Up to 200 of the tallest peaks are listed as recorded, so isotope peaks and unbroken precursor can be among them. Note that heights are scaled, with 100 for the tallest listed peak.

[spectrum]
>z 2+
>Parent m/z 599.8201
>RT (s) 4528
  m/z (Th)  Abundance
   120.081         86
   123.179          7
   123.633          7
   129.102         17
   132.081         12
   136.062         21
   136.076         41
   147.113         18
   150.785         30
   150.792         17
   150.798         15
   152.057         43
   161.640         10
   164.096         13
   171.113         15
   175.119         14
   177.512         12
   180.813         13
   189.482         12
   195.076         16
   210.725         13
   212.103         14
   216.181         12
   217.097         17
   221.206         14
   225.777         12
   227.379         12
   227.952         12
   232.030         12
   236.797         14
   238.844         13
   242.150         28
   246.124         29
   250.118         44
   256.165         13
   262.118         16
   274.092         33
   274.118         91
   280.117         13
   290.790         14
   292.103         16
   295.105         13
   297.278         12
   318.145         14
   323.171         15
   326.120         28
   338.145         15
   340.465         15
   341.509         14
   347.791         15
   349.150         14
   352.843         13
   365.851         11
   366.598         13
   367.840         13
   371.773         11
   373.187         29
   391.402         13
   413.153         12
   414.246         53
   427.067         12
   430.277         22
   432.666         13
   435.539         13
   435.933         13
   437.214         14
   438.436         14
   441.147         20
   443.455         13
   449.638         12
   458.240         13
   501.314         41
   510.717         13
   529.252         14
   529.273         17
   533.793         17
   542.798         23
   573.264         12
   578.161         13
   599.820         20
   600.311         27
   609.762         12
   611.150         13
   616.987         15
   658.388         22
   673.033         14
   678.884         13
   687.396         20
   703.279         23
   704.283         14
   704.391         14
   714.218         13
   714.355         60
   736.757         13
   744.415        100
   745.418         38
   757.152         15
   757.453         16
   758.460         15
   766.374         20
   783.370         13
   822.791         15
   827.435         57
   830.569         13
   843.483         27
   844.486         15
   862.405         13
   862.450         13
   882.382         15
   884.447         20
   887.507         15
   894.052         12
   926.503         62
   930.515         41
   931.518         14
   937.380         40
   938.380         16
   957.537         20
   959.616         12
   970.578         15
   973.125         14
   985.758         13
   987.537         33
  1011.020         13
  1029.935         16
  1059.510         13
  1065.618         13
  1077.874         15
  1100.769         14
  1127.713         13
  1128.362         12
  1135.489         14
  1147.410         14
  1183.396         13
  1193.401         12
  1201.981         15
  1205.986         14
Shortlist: {"NPGSVGWALAAR": 0.99}
Formula: C53H83N17O15
Calculated mass: 1197.6255 Da
Error: +0.2 ppm
Matched intensity: 18%
Species: Chlamydomonas reinhardtii
Residues the ladder does not order: L9-A11
Labelled peaks:
175.119  y1
195.076  b2-NH3
212.103  b2
338.145  b4-H2O
430.277  y4
437.214  b5-H2O
501.314  y5
533.793  y11-H2O++
542.798  y11++
599.820  precursor++
687.396  y6
744.415  y7
745.418  y7 iso1
843.483  y8
844.486  y8 iso1
930.515  y9
931.518  y9 iso1
987.537  y10

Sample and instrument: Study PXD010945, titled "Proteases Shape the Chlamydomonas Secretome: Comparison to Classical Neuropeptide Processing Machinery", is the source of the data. The specimen is from Chlamydomonas reinhardtii. Experimental condition: material: soluble secretome of mating gametes; extract: SDS-PAGE gel slice, tryptic digest. Proteins were subjected to digestion with trypsin. Spectrometer: Orbitrap Fusion.